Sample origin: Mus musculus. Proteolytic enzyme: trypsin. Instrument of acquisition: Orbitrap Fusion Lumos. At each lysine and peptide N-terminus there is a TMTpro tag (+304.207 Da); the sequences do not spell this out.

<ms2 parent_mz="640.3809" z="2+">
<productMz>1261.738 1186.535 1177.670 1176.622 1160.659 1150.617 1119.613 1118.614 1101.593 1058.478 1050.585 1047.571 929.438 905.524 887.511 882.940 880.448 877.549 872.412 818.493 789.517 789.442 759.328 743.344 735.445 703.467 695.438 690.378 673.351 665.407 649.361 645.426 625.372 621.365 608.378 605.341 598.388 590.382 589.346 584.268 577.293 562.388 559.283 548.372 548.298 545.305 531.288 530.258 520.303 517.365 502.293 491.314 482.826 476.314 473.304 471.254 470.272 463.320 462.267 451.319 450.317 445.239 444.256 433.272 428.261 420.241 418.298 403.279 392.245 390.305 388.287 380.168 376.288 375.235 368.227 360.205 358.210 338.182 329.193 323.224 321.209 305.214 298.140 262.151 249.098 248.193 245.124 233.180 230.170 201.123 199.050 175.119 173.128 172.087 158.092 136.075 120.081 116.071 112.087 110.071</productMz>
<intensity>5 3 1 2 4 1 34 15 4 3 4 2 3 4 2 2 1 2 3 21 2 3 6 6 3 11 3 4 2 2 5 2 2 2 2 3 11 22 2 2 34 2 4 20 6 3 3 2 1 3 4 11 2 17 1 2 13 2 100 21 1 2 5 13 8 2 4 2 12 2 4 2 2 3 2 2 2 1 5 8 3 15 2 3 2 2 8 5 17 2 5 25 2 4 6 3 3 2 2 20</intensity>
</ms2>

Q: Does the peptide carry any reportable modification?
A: No, there is none to report.

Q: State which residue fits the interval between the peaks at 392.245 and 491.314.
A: They sit 99.069 apart, and that matches valine (V) (residue mass 99.068).

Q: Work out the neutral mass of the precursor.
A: A neutral mass of 1278.747 Da follows from (m/z − 1.00728) × 2.

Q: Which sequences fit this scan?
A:
#1 SVVIDSLSR (confidence 0.99)

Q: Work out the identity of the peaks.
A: 112.087 imm R-NH3, 158.092 y1-NH3+, 173.128 internal-SL-CO, 175.119 y1+, 201.123 internal-SL, 245.124 y2-NH3+, 262.151 y2+, 305.214 intact tag, 358.210 y3-NH3+, 375.235 y3+, 392.245 b1+, 444.256 y4-H2O+, 445.239 y4-NH3+, 462.267 y4+, 463.320 a2+, 473.304 b2-H2O+, 491.314 b2+, 559.283 y5-H2O+, 562.388 a3+, 577.293 y5+, 590.382 b3+, 673.351 y6-NH3+, 690.378 y6+, 703.467 b4+, 789.442 y7+, 818.493 b5+, 887.511 b6-H2O+, 905.524 b6+

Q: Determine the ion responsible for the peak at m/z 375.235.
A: m/z 375.235 corresponds to y3+, i.e. the last 3 residues (LSR), charge 1+.

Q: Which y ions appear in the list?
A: y1, y2, y3, y4, y5, y6 and y7.

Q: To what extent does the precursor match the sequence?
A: The m/z should be 640.3807 in theory, so the error is +0.3 ppm.